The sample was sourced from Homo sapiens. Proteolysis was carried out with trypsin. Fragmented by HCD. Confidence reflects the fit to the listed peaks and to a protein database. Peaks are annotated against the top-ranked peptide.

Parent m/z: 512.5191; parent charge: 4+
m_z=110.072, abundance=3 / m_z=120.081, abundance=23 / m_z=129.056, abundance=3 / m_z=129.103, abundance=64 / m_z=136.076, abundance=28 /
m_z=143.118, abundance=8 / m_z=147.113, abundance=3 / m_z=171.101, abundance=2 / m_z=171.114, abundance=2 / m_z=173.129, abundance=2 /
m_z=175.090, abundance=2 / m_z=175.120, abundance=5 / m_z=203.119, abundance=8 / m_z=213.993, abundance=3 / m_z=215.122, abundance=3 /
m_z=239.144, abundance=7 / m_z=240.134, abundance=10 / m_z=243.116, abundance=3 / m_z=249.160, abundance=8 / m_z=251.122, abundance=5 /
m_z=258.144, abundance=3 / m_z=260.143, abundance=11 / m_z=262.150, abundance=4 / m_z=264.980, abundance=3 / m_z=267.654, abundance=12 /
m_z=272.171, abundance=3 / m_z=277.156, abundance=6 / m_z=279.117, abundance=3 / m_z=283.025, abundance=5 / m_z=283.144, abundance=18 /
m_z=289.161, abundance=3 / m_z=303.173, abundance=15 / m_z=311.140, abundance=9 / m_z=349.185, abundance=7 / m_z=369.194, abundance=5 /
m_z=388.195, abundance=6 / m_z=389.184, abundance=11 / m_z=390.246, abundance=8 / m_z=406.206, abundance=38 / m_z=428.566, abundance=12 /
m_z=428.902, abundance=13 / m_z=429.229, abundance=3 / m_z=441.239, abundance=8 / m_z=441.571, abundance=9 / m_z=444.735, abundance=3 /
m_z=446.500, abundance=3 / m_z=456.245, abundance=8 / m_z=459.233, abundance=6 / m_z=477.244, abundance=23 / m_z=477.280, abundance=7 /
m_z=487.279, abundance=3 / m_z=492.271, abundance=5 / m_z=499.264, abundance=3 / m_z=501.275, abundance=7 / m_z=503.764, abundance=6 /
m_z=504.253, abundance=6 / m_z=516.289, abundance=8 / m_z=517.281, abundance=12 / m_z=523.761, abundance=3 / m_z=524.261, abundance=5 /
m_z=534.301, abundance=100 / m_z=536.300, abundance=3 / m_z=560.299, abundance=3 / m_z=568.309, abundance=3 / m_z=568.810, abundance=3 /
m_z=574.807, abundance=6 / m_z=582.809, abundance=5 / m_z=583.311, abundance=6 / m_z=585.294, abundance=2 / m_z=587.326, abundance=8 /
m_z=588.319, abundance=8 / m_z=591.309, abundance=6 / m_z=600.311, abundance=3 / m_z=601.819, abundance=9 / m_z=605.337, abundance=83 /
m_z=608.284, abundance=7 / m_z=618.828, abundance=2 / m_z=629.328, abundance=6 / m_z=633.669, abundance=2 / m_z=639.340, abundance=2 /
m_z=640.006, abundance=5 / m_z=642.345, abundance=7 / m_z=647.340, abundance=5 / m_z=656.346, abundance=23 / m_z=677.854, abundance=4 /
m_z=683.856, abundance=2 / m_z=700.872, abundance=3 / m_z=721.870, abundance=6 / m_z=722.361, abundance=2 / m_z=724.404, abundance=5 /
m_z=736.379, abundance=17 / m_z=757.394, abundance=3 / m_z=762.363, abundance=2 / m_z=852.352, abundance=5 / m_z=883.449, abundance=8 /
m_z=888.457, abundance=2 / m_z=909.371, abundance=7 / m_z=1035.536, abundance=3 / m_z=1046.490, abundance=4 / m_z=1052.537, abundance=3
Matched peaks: y1 = 147.113, y3 = 390.246, y4 = 477.280, y4²⁺ = 239.144, y5 = 534.301, y5²⁺ = 267.654, y6 = 605.337, y6²⁺ = 303.173, y7 = 736.379, y8 = 883.449, y9²⁺ = 523.761, y16³⁺ = 639.340, b2 = 260.143, b3 = 389.184, b4 = 517.281, b7 = 888.457, b7²⁺ = 444.735, b8²⁺ = 501.275, b9²⁺ = 582.809, b10²⁺ = 656.346, b11²⁺ = 721.870, b13³⁺ = 524.261, y1-H2O = 129.103, y5-H2O = 516.289, y6-H2O = 587.326, y6-NH3 = 588.319, b2-NH3 = 243.116, b4-H2O = 499.264, b8-H2O²⁺ = 492.271, b10-H2O²⁺ = 647.340, KE-H2O internal = 240.134, IY-CO internal = 249.160, FM-CO internal = 251.122, KE internal = 258.144, IY internal = 277.156, FM internal = 279.117, YF-CO internal = 283.144, YF internal = 311.140, GSSR internal = 388.195, immonium F = 120.081, immonium Y = 136.076, b9²⁺ M+1 = 583.311
Leading candidate: MKEKQDKIYFMAGSSRK [high]
Chemical formula: C89H147N25O26S2; Error: +4.0 ppm; Explained intensity: 64%; Protein: Endoplasmin (HSP90B1, P14625); Taxon: Homo sapiens